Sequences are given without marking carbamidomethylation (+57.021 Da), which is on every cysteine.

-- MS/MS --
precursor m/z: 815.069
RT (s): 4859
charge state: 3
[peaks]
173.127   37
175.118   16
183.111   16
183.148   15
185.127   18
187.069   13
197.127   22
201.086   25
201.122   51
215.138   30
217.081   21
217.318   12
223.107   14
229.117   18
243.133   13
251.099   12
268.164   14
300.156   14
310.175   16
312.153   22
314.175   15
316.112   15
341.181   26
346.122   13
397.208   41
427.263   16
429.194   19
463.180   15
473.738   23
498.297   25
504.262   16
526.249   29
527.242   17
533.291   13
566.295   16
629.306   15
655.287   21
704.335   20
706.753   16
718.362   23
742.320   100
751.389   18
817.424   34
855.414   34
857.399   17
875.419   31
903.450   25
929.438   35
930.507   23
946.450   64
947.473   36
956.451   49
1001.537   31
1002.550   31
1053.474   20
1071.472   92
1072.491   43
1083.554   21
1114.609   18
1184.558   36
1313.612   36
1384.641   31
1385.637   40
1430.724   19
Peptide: LAK(carb)AAFDDAIAELDTLSEESYK (confidence 0.90)
Elemental formula: C107H167N25O40
Monoisotopic mass: 2442.1802 Da
Explained intensity: 66%
Cleavages seen: 16 of 21
Neutral mass: 2442.185 Da
Residues the ladder does not order: L1-A2, K3-A4, F6-D8, Y21-K22
Explained peaks:
y6 742.320
y9 1071.472
b9 946.450
internal-LS 201.122
y8 956.451
y3 397.208
y12 13C 1385.637
internal-LS-CO 173.127
y11 1313.612
y10 1184.558
b9-NH3 929.438
y7 855.414
b8 875.419
y12 1384.641
internal-TL 215.138
y4 526.249
internal-AE 201.086
b5 498.297
b9²⁺ 473.738
internal-TL-H2O 197.127
y5 655.287
internal-DT 217.081
y9-H2O 1053.474
internal-AELD 429.194
b2 185.127
internal-LD 229.117
y9-H2O²⁺ 527.242
b8-H2O 857.399
b4 427.263
y2 310.175
internal-LS-H2O 183.111
internal-DAI 300.156
internal-SY-CO 223.107
internal-EL 243.133
internal-SEE 346.122
internal-DA 187.069
internal-SY 251.099

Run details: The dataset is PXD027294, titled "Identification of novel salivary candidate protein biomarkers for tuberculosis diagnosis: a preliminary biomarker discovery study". The sample was taken from Homo sapiens. Conditions of this sample: material: saliva. Digest: trypsin. Spectra were recorded on Q Exactive using HCD fragmentation.